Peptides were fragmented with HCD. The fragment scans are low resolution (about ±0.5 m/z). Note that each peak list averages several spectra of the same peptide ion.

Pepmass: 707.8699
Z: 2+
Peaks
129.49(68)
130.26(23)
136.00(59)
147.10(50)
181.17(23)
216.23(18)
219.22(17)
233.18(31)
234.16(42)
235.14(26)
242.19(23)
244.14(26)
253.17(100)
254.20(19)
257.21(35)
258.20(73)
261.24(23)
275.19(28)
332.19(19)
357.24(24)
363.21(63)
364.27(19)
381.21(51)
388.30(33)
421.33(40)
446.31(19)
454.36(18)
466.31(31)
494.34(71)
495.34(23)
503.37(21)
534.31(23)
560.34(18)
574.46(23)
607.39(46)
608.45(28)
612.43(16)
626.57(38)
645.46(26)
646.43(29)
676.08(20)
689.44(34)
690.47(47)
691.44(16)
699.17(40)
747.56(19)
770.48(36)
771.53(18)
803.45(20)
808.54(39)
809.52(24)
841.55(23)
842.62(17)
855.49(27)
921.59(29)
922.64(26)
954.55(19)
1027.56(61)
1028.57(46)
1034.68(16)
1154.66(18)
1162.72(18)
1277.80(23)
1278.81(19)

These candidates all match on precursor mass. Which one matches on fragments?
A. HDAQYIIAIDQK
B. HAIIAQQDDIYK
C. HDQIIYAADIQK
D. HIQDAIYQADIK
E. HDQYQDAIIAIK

Candidate C: HDQIIYAADIQK.

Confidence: 99%
Interpreted peaks: y1 at 147.10, y2 at 275.19, y3 at 388.30, y4 at 503.37, y5 at 574.46, y6 at 645.46, y7 at 808.54, y8 at 921.59, y9 at 1034.68, y10 at 1162.72, y11 at 1277.80, b2 at 253.17, b3 at 381.21, b4 at 494.34, b5 at 607.39, b6 at 770.48, b7 at 841.55, b7^2+ at 421.33, b9 at 1027.56, y2-H2O at 257.21, y2-NH3 at 258.20, b3-H2O at 363.21, a4 at 466.31, precursor-H2O^2+ at 699.17, immonium Y at 136.00, b4 iso1 at 495.34, b6 iso1 at 771.53, y7 iso1 at 809.52, b9 iso1 at 1028.57, y11 iso1 at 1278.81